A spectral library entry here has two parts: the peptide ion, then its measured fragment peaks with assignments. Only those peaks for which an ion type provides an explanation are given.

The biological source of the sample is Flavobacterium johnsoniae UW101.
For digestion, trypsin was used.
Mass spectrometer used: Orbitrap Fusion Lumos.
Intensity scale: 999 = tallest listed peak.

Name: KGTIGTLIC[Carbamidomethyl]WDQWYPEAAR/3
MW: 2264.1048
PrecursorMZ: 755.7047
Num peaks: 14
159.091 612 W immonium
175.118 204 y1
272.146 131 y5++
317.191 147 y3
526.256 124 y5-NH3
543.286 999 y5
671.406 190 b7
706.348 758 y6
784.488 320 b8
892.428 436 y7
944.519 179 b9
1003.451 155 y8-NH3
1112.588 127 b10-H2O
1135.517 129 y9
Confidence in the match: 0.99

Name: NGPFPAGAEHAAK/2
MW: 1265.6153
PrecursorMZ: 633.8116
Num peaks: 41
120.080 24 F immonium
127.086 22 int GP-CO
129.101 19 y1-H2O
141.101 17 int PA-CO
144.076 18 a2
147.112 17 y1
155.081 53 int GP
169.096 21 int PA
172.071 29 b2
217.132 206 int PF-CO
218.149 27 y2
226.117 14 int PAG
245.127 75 int PF
251.113 36 b3-H2O
252.097 114 b3-NH3
269.123 182 b3
289.185 23 y3
302.149 25 int GPF
338.146 10 int AEH
388.196 74 a4
398.180 20 b4-H2O
399.164 19 b4-NH3
416.191 23 b4
426.220 217 y9++
426.245 51 y4
499.753 22 y10++
548.279 25 y11++
555.286 21 y5
563.254 70 int PAGAEH
576.791 13 y12++
577.290 17 y12++ isotope
625.301 11 parent-NH3++
626.320 21 y6
683.342 128 y7
754.379 127 y8
833.417 47 y9-H2O
851.431 999 y9
980.496 10 y10-H2O
998.498 79 y10
1095.547 27 y11
1120.504 10 b12
Confidence in the match: 0.99

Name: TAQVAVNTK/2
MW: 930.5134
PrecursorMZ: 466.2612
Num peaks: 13
101.070 431 Q immonium
129.101 999 y1-H2O
130.085 150 y1-NH3
145.096 540 a2
147.112 376 y1
173.091 218 b2
362.202 303 y3
371.213 401 y7-H2O++
461.270 173 y4
532.306 492 y5
631.372 324 y6
742.405 295 y7-NH3
759.430 212 y7
Confidence in the match: 0.99

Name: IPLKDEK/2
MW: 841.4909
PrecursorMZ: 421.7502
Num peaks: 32
101.106 13 K immonium
129.101 407 y1-H2O
130.085 73 y1-NH3
147.112 144 y1
183.148 394 a2
211.143 247 b2
242.185 62 int LK
244.128 75 int KD
245.075 11 int DE
258.143 560 y2-H2O
259.128 11 y2-NH3
276.154 493 y2
306.216 14 b3-H2O
316.683 17 y5++
324.227 21 b3
339.237 119 int PLK
356.203 175 y6-H2O++
365.209 966 y6++
373.170 79 y3-H2O
391.180 320 y3
452.321 14 b4
454.264 577 int PLKD
486.253 48 int LKDE
501.264 119 y4-H2O
519.275 475 y4
549.336 48 b5-H2O
567.347 108 b5
583.305 164 int PLKDE
614.348 83 y5-H2O
632.358 559 y5
711.399 81 y6-H2O
729.410 999 y6
Confidence in the match: 0.99

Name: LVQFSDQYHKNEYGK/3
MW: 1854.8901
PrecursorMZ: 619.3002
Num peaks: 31
185.164 999 a2
186.122 82 y2-H2O
204.133 363 y2
213.159 220 b2
228.133 125 int VQ
266.160 73 int HK
331.124 69 int SDQ
341.217 81 b3
367.196 268 y3
478.191 71 int QFSD
496.237 61 y4
575.270 102 y9-NH3++
583.782 59 y9++
610.282 193 y5
641.296 91 y10++
684.810 253 y11++
685.312 310 y11++ isotope
738.377 213 y6
749.830 97 y12-NH3++
758.344 341 y12++
813.372 147 y13-H2O++
813.865 470 y13-NH3++
822.375 104 y13++
822.875 134 y13++ isotope
858.416 66 y7-NH3
875.435 283 y7
1038.494 149 y8
1166.550 60 y9
1281.579 65 y10
1368.613 101 y11
1369.617 117 y11 isotope
Confidence in the match: 0.99